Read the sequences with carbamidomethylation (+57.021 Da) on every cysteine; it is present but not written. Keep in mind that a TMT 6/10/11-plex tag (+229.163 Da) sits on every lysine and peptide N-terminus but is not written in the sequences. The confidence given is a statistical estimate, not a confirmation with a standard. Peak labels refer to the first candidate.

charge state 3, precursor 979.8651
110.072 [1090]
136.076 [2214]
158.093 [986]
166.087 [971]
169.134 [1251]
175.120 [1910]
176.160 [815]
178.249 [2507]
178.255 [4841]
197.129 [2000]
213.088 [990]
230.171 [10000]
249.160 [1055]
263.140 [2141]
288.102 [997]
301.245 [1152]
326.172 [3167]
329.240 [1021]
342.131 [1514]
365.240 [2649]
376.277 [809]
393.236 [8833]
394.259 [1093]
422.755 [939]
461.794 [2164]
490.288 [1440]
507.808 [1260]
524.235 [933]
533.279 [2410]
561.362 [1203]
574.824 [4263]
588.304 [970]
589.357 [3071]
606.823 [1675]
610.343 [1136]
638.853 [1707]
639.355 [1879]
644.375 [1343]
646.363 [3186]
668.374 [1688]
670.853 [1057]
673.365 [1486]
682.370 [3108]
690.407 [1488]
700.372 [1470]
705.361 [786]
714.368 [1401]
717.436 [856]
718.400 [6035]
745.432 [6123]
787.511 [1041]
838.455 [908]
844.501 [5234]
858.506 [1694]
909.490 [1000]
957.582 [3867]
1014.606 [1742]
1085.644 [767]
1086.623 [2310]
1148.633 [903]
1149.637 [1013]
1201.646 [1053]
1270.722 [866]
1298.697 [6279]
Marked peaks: 175.12 y1+ +R, 644.38 y6+, 858.51 y8+ +TI, 957.58 y9+ +V, 1086.62 y10+ +E, 1201.65 y11+ +D, 1298.70 y12+ +P, 787.51 b3+ +AKE, 394.26 b3++, 606.82 b6++ +YM(ox)D, 670.85 b8++ +AG, 714.37 b9++ +S, 158.09 y1-NH3+, 1148.63 b6-CH4SO+, 705.36 b9-H2O++, 342.13 internal-PDE, 136.08 Imm-Y, 230.17 whole tag, 1149.64 b6-CH4SO+ isotope
Peptide: AKEYM(ox)DAGSLVPDEVTIGIVAER, 0.99
Formula: C123[13C]8H215N29[15N]2O42S; Bond coverage: 11 of 22; Protein: Adenylate kinase (adk, B8G1Y7); Order not shown by the fragments: A1-E3, Y4-D6, A7-G8, L10-V11, T16-I17, G18-E22

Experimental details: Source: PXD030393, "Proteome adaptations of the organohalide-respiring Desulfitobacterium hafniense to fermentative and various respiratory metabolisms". Organism(s): Desulfitobacterium hafniense DCB-2. Experimental condition: strain: DCB-2; material: cells; extract: OFF-Gel peptide fraction; fraction: 01. Proteolytic enzyme: trypsin. Measured on Orbitrap Fusion Lumos (HCD).